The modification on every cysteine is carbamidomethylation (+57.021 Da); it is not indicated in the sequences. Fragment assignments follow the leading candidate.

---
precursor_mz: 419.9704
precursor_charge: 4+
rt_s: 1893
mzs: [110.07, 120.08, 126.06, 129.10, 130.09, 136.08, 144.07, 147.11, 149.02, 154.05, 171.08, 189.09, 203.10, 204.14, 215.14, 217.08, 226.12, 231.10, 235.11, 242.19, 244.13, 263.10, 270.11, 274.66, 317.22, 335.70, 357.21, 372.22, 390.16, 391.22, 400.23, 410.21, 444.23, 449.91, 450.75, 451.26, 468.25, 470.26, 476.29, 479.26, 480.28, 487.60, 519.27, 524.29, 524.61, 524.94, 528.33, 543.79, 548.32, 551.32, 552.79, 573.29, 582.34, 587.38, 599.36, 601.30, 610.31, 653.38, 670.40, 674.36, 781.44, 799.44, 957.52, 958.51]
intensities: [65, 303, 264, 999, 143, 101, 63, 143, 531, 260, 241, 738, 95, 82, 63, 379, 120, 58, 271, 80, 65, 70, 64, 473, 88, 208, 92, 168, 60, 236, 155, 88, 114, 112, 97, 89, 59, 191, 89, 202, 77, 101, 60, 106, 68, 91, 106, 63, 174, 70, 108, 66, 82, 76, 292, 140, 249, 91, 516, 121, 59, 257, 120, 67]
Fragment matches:
y1 +K 147.11
y3 +PQ 372.22
y4 +R 528.33
y5 +A 599.36
y6 +A 670.40
y6 2+ 335.70
y7 +E 799.44
y7 2+ 400.23
y8 2+ +T 450.75
y9 +G 957.52
y9 2+ 479.26
y10 2+ +F 552.79
y11 2+ +D 610.31
y12 2+ +K 674.36
y12 3+ 449.91
y13 3+ +L 487.60
b2 +SE 217.08
b5 +LKD 573.29
y1-H2O 129.10
y1-NH3 130.09
y5-NH3 582.34
y6-NH3 653.38
y7-H2O 781.44
y7-H2O 2+ 391.22
y9-H2O 2+ 470.26
y10-H2O 2+ 543.79
y11-H2O 2+ 601.30
a2 189.09
TE-CO internal 203.10
PQ internal 226.12
TE internal 231.10
DF-CO internal 235.11
LK internal 242.19
KD internal 244.13
DF internal 263.10
LKD internal 357.21
immonium F 120.08
Hits:
- SELKDFGTEAARPQK 99%
Mods: none | Chemical formula: C72H117N21O25 | Calculated mass: 1675.8529 Da | Error: -0.3 ppm | Backbone bonds with an ion: 12 of 14 | Protein: Sclerostin (SOST, Q9BQB4) | Neutral mass: 1675.852 Da

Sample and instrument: The specimen is from Homo sapiens. Frag. method: HCD.